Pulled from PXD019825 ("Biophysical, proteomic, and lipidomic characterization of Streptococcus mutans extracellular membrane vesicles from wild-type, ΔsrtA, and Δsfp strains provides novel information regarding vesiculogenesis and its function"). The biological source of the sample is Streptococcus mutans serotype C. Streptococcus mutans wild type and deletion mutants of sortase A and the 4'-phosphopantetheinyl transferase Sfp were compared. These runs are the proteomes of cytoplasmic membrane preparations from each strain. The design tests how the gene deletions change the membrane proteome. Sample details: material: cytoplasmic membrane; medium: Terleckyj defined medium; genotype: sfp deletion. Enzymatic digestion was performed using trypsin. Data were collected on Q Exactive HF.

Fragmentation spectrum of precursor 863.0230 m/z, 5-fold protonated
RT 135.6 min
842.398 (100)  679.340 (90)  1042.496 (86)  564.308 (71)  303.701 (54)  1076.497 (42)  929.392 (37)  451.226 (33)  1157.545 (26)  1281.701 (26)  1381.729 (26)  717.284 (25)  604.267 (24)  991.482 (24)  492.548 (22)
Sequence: EAIGNNSNELVSLDLDKAESENEAIQEKIDSLYDIFER (prob. 60%); alternatively other (prob. 40%)
Interpreted peaks: 451.226 y_3; 564.308 y_4; 679.340 y_5; 842.398 y_6; 929.392 b_9; 1042.496 b_10; 1157.545 y_9